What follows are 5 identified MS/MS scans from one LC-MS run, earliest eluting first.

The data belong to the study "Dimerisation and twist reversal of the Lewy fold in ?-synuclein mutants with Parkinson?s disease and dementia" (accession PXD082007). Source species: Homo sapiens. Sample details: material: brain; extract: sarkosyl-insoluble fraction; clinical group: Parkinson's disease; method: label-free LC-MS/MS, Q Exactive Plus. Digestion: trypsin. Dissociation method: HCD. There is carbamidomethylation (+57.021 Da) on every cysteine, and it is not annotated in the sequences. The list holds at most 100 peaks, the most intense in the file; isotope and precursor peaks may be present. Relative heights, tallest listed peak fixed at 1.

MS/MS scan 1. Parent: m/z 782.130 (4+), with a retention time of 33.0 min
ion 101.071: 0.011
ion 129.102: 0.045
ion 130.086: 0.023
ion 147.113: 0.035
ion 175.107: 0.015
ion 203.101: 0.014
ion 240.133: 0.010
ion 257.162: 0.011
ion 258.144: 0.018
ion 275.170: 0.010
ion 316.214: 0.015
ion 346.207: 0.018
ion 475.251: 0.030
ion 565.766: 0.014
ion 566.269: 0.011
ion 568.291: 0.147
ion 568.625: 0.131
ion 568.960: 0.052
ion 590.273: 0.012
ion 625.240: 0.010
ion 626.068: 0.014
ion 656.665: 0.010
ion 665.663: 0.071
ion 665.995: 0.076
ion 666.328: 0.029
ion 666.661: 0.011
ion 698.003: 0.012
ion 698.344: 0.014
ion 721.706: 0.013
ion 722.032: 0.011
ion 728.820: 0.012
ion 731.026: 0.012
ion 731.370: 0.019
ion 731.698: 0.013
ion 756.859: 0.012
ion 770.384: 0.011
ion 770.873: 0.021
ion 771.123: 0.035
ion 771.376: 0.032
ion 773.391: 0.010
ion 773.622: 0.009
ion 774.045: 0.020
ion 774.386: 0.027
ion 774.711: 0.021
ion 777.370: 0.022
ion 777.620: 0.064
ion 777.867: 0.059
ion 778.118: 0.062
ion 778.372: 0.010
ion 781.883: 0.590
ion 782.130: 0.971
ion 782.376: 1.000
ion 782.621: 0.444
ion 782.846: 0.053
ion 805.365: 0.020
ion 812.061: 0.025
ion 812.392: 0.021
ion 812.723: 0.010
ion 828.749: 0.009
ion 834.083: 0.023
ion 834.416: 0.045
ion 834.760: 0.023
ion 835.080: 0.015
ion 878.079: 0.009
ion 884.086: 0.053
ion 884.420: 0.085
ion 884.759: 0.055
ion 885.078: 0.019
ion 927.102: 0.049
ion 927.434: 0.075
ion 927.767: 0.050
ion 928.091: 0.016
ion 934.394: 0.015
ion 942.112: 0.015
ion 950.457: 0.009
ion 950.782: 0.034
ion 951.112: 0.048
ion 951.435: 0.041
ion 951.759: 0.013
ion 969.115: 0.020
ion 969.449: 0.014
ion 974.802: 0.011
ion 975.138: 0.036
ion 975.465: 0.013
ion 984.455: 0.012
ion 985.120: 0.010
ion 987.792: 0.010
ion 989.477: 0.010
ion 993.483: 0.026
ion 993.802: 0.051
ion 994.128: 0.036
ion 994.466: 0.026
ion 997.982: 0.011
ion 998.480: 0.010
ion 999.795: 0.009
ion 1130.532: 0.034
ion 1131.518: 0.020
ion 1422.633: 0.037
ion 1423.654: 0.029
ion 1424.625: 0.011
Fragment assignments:
mz,ion
147.113,y1 +K
275.170,y2 +Q
346.207,y3 +A
475.251,y4 +E
590.273,y5 +D
805.365,y7 +NT
934.394,y8 +E
1130.532,y10 +PV
565.766,y10 2+
1422.633,y12 +YE
834.083,y21 3+
974.802,y25 3+
203.101,b2 +TT
625.240,b6
568.291,b15 3+
997.982,b17 2+ +YE
665.663,b17 3+
698.003,b18 3+ +P
731.026,b19 3+ +V
774.045,b20 3+ +E
812.061,b21 3+ +N
884.086,b23 3+ +TD
927.102,b24 3+ +E
950.782,b25 3+ +A
993.483,b26 3+ +Q
129.102,y1-H2O
130.086,y1-NH3
258.144,y2-NH3
989.477,b17-NH3 2+
175.107,a2
777.370,p-H2O 4+
777.620,p-NH3 4+
101.071,Imm-Q
566.269,y10 2+ M+1
568.625,b15 3+ M+1
568.960,b15 3+ M+2
665.995,b17 3+ M+1
666.328,b17 3+ M+2
666.661,b17 3+ M+3
774.386,b20 3+ M+1
777.867,p-NH3 4+ M+1
778.118,p-NH3 4+ M+2
778.372,p-NH3 4+ M+3
812.392,b21 3+ M+1
812.723,b21 3+ M+2
834.416,y21 3+ M+1
884.420,b23 3+ M+1
884.759,b23 3+ M+2
927.434,b24 3+ M+1
927.767,b24 3+ M+2
951.112,b25 3+ M+1
975.138,y25 3+ M+1
975.465,y25 3+ M+2
998.480,b17 2+ M+1
Likeliest peptide: TTGYSDRPTARRKPDYEPVENTDEAQK picked at isotope +1
Probability correct: 99%
Stretches of unproven order: G3-D6, R7-D15, Y16-E17

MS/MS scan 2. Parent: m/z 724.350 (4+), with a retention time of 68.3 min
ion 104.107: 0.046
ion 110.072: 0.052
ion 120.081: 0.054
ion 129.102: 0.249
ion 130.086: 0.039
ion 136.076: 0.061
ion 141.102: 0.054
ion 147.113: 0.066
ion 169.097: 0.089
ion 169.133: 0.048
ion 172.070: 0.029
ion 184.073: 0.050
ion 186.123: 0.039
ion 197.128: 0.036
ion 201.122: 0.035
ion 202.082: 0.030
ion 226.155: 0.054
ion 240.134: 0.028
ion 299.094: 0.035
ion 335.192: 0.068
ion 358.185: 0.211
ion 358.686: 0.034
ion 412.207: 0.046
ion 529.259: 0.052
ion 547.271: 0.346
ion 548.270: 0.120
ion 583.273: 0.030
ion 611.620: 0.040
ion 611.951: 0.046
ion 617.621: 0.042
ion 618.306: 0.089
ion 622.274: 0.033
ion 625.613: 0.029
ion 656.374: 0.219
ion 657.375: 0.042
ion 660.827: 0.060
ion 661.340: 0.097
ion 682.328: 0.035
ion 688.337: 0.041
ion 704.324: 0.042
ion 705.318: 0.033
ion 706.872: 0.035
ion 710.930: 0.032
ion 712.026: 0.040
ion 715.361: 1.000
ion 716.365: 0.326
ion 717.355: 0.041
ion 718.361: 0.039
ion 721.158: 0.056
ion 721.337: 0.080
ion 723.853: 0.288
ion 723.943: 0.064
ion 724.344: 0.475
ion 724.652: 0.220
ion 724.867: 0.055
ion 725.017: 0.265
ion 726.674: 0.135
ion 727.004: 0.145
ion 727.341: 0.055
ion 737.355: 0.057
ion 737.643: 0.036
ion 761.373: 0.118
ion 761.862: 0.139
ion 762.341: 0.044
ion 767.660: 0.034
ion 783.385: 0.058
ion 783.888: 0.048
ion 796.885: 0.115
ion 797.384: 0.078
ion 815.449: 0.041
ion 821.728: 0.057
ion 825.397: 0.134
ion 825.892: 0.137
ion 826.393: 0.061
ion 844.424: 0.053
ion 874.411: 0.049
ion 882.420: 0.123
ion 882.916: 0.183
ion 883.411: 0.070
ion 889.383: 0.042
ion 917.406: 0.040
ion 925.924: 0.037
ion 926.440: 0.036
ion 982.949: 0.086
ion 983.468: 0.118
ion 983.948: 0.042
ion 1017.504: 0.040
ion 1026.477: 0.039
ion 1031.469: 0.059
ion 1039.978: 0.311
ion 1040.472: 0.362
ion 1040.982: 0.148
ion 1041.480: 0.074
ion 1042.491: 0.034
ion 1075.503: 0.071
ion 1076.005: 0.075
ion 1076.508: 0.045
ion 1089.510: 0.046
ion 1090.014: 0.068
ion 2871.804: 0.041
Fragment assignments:
mz,ion
147.113,y1 +K
335.192,y3 +ST
547.271,y5 +PD
618.306,y6 +A
715.361,y7 +P
358.185,y7 2+
656.374,b6
660.827,b11 2+
761.373,b13 2+ +SN
796.885,b14 2+ +A
825.397,b15 2+ +G
882.420,b16 2+ +N
925.924,b17 2+ +S
617.621,b17 3+
982.949,b19 2+ +GG
1039.978,b20 2+ +N
1089.510,b21 2+ +V
726.674,b21 3+
129.102,y1-H2O
130.086,y1-NH3
529.259,y5-H2O
917.406,b17-NH3 2+
1031.469,b20-NH3 2+
141.102,internal PA-CO
169.097,internal PA
169.133,internal VP-CO
172.070,internal GN
184.073,internal SN-H2O
197.128,internal VP
201.122,internal SL
202.082,internal SN
136.076,Imm-Y
358.686,y7 2+ M+1
548.270,y5 M+1
657.375,b6 M+1
716.365,y7 M+1
727.004,b21 3+ M+1
727.341,b21 3+ M+2
797.384,b14 2+ M+1
825.892,b15 2+ M+1
826.393,b15 2+ M+2
882.916,b16 2+ M+1
883.411,b16 2+ M+2
1040.472,b20 2+ M+1
1040.982,b20 2+ M+2
1041.480,b20 2+ M+3
1090.014,b21 2+ M+1
Likeliest peptide: IRSLADYRTEDSNAGNSGGNVPAPDSTK picked at isotope +2
Probability correct: 99%
Stretches of unproven order: I1-D6, Y7-D11, S12-N13, P24-D25, S26-T27

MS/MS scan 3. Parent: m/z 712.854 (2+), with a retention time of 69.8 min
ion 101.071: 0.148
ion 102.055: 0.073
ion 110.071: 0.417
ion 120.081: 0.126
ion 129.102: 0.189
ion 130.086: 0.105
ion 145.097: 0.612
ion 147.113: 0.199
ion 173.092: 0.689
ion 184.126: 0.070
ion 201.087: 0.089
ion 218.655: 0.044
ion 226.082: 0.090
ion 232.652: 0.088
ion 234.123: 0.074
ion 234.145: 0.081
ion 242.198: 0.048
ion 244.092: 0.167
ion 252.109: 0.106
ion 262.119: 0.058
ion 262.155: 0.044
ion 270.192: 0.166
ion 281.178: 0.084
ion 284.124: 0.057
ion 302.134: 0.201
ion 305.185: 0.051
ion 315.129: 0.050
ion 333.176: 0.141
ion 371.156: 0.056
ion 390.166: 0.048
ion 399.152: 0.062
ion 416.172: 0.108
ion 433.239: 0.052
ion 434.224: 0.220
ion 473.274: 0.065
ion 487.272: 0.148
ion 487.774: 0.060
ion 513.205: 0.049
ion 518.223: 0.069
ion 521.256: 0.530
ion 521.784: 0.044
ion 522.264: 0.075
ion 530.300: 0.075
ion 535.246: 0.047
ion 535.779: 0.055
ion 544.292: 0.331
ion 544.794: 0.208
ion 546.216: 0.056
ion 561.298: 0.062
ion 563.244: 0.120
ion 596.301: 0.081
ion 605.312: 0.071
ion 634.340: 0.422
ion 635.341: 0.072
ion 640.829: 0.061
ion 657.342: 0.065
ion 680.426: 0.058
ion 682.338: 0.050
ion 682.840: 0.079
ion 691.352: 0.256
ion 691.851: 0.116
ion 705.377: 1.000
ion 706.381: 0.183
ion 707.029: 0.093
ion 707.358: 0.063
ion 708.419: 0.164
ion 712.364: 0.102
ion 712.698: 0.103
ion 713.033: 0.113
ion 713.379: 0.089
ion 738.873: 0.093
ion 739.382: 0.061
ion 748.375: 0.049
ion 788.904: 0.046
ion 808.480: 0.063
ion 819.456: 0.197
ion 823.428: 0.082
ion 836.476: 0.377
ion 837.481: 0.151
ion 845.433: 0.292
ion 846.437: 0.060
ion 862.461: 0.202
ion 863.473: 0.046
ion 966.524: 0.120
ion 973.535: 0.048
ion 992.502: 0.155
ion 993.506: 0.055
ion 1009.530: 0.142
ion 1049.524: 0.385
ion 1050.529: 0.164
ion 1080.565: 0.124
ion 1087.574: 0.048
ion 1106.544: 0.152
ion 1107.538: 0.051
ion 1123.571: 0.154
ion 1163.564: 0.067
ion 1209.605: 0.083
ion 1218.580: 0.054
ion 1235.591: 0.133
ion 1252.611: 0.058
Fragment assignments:
mz,ion
147.113,y1 +K
333.176,y3 +GE
434.224,y4 +T
521.256,y5 +S
634.340,y6 +L
705.377,y7 +A
862.461,y8 +R(+0.98)
1009.530,y9 +F
1123.571,y10 +N
1252.611,y11 +E
173.092,b2 +TA
302.134,b3 +E
416.172,b4 +N
563.244,b5 +F
129.102,y1-H2O
130.086,y1-NH3
845.433,y8-NH3
992.502,y9-NH3
1106.544,y10-NH3
1235.591,y11-NH3
284.124,b3-H2O
399.152,b4-NH3
546.216,b5-NH3
145.097,a2
201.087,internal AE
226.082,internal EN-H2O
234.123,internal NF-CO
244.092,internal EN
262.119,internal NF
315.129,internal AEN
102.055,Imm-E
120.081,Imm-F
635.341,y6 M+1
706.381,y7 M+1
846.437,y8-NH3 M+1
993.506,y9-NH3 M+1
1107.538,y10-NH3 M+1
Likeliest peptide: TAENFR(+0.98)ALSTGEK
Probability correct: 90%
Stretches of unproven order: T1-A2, G11-E12

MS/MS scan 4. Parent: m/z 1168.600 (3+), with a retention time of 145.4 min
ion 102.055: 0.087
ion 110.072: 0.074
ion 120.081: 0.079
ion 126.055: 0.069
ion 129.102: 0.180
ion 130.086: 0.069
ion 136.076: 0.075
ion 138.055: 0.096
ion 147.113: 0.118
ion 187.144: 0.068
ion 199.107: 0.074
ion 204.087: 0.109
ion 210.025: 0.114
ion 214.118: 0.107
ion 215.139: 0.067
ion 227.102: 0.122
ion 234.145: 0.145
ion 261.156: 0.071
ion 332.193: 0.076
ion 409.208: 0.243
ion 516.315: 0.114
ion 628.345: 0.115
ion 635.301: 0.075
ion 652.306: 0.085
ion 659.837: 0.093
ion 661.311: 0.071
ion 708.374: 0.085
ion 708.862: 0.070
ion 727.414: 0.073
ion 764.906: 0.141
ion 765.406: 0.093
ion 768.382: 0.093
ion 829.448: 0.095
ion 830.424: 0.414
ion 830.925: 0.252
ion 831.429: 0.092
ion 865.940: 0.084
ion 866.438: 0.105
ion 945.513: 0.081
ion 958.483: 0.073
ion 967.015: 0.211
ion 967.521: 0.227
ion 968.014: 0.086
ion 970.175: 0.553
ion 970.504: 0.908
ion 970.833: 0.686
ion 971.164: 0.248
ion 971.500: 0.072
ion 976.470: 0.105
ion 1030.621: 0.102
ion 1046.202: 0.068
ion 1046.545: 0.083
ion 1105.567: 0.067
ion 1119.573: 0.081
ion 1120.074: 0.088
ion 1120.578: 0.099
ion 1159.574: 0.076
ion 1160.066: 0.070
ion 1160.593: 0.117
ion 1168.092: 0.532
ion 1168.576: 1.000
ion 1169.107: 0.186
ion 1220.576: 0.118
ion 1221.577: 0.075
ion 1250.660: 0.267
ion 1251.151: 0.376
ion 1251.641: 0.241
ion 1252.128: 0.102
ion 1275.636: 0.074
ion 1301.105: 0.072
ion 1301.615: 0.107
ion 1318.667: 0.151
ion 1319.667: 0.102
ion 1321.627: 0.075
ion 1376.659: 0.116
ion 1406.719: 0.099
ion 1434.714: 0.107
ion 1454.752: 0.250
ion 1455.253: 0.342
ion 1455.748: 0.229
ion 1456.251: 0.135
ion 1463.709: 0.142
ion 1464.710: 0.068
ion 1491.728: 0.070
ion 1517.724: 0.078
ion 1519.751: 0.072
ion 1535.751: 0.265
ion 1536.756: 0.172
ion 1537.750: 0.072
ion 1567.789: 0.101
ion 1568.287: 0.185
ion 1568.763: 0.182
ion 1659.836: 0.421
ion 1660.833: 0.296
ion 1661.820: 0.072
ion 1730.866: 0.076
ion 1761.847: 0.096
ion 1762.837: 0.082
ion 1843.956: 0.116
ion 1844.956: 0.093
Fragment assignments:
mz,ion
147.113,y1 +K
234.145,y2 +S
628.345,y6
727.414,y7 +V
945.513,y9 +FA
1160.593,y11 +NT
1275.636,y12 +D
1376.659,y13 +T
1463.709,y14 +S
1730.866,y17 +APV
865.940,y17 2+
215.139,b2 +IT
1318.667,b11
659.837,b11 2+
708.374,b12 2+ +P
764.906,b13 2+ +L
1659.836,b14 +M
830.424,b14 2+
1843.956,b16 +IA
129.102,y1-H2O
130.086,y1-NH3
1105.567,b20-H2O 2+
187.144,a2
102.055,Imm-E
110.072,Imm-H
120.081,Imm-F
136.076,Imm-Y
765.406,b13 2+ M+1
830.925,b14 2+ M+1
831.429,b14 2+ M+2
866.438,y17 2+ M+1
1319.667,b11 M+1
1464.710,y14 M+1
1660.833,b14 M+1
1844.956,b16 M+1
Likeliest peptide: ITSNYEVIRNQPLMIAPVSTDNTFAVSHLGSK picked at isotope +1
Probability correct: 98%
Stretches of unproven order: I1-T2, S3-Q11, P17-V18, N22-T23, F24-A25, S27-G30

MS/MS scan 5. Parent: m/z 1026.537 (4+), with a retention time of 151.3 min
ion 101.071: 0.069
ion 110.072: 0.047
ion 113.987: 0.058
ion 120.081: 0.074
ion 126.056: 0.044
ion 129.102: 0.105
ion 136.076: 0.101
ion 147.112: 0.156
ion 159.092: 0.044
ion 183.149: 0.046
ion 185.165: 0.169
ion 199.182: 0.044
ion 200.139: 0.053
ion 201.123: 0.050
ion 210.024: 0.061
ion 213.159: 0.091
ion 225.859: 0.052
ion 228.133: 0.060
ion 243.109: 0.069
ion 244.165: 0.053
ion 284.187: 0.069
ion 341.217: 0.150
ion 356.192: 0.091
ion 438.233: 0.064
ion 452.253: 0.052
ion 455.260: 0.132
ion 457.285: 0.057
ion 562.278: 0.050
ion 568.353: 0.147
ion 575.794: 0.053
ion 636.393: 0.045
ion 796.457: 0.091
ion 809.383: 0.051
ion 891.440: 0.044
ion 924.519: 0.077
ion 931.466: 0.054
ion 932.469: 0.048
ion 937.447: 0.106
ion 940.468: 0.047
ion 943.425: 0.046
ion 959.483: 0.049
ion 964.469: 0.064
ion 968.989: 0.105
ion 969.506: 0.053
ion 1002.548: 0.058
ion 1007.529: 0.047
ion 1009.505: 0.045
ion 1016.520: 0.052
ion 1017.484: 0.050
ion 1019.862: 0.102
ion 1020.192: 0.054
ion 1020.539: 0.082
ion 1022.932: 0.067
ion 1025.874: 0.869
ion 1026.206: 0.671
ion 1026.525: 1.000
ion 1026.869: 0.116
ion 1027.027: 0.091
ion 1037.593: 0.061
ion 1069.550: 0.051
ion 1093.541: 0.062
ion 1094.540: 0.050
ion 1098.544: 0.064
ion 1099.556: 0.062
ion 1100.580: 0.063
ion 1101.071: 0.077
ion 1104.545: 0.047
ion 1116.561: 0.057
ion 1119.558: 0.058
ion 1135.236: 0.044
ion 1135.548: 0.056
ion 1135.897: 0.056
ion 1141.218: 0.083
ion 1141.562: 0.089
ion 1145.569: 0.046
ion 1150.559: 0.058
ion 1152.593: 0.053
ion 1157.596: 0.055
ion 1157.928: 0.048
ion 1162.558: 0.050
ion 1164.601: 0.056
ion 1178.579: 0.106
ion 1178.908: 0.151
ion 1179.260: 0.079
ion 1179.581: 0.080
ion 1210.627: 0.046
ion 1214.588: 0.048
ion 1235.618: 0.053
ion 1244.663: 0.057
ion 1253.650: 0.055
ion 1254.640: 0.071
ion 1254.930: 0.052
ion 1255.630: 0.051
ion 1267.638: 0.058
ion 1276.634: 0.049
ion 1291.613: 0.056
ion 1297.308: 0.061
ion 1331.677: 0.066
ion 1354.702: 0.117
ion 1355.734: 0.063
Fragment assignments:
mz,ion
147.112,y1 +K
284.187,y5 2+
796.457,y7 +TQ
924.519,y8 +Q
1037.593,y9 +L
1354.702,y12 +TSE
452.253,y12 3+
969.506,y25 3+
1178.579,y31 3+
213.159,b2 +LV
341.217,b3 +Q
455.260,b4 +N
568.353,b5 +I
129.102,y1-H2O
438.233,b4-NH3
1235.618,b22-NH3 2+
185.165,a2
356.192,internal QNI
101.071,Imm-Q
110.072,Imm-H
120.081,Imm-F
1178.908,y31 3+ M+1
Likeliest peptide: LVQNIIQTAVDQFVRTEETATEM(+15.99)LTSELQTQAHVIK picked at isotope +2
Probability correct: 90%
Stretches of unproven order: L1-V2, I6-D11, Q12-L24, T25-E27, T30-Q31, A32-I35